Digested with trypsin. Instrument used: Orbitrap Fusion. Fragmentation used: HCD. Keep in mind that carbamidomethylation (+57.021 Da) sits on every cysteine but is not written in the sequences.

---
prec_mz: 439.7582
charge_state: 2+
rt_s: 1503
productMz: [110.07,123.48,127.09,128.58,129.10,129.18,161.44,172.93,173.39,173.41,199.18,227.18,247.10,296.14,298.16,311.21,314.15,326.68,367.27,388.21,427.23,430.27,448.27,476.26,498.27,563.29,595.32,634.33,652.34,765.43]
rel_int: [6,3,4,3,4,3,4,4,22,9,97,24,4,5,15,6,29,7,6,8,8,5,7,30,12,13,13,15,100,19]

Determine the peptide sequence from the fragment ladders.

The precursor ion (m/z 439.7582, charge 2+) has a neutral mass of 877.502 Da.

The y series goes from the C-terminus, and its starting value is water plus a proton (19.018):
y? 314.15: +295.13 = residues left unassigned
y? 427.23: +113.08 = L/I
y? 498.27: +71.04 = A
y? 595.32: +97.05 = P
y? 652.34: +57.02 = G
y? 765.43: +113.09 = L/I
Spacing between the final y ion and MH+: 113.08 = L/I

Combined: LLGPAL[gap 295.13]. These steps give only the mass of each gap. Any L could be I.

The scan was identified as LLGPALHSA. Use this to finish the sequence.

Gap 295.13 -> HSA (295.128)
The peptide's calculated mass is 877.502 Da.

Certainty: secure
Fragment assignments: y_3 = 314.15, y_4 = 427.23, y_5 = 498.27, y_6 = 595.32, y_6^2+ = 298.16, y_7 = 652.34, y_7^2+ = 326.68, y_8 = 765.43, b_2 = 227.18, y_3-H2O = 296.14, y_7-H2O = 634.33, a_2 = 199.18, imm. H = 110.07